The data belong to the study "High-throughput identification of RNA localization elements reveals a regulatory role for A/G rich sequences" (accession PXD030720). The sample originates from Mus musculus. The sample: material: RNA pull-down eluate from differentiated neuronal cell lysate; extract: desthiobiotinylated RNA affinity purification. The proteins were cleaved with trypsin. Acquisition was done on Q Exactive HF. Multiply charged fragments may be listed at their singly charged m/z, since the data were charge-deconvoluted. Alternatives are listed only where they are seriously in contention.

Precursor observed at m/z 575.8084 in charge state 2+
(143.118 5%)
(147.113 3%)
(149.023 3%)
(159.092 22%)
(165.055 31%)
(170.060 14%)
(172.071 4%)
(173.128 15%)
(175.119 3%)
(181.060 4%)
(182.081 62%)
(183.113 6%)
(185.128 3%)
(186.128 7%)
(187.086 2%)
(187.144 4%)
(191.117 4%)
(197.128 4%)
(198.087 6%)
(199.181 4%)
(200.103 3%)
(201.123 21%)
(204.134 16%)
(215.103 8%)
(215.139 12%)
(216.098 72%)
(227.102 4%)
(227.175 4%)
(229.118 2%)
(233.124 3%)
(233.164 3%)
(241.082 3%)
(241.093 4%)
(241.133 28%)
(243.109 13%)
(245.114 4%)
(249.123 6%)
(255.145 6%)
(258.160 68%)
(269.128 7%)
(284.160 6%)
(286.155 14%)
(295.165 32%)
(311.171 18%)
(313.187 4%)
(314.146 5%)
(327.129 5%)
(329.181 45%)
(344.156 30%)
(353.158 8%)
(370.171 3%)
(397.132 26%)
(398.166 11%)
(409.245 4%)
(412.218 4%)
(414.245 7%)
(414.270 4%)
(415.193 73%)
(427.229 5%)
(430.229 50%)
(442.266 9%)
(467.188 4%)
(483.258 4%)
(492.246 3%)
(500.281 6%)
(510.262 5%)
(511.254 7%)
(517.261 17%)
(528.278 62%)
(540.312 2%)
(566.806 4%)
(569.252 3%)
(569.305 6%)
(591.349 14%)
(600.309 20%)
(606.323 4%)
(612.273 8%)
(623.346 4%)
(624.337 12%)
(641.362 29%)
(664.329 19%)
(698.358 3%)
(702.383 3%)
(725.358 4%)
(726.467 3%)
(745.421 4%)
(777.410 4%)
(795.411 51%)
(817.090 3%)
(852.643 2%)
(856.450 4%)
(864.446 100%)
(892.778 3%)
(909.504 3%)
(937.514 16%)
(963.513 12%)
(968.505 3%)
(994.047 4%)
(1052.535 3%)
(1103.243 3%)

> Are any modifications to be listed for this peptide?
No.

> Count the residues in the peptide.
A total of 10 residues.

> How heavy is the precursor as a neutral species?
1149.602 Da; that is (m/z − 1.00728) times 2.

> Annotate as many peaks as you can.
y1 182.081
y2 295.165
b2 216.098
b3 344.156
b4 415.193
b5 528.278
b6 641.362
b8 856.450
y4-H2O 492.246
b2-H2O 198.087
b3-NH3 327.129
b4-NH3 398.166
b5-NH3 511.254
b6-NH3 624.337
a5 500.281
precursor-H2O++ 566.806
internal LSQ-H2O 311.171
internal QAI 313.187
internal NQA 314.146
internal LSQ 329.181
internal NQAI 427.229
internal ILSQ 442.266

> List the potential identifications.
TNQAILSQLY
Chance of being right: 99%

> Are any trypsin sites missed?
No missed cleavages.

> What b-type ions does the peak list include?
b2, b3, b4, b5, b6 and b8.

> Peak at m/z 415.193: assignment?
mz=415.193; ion=b4; description=the first 4 residues (TNQA), charge 1+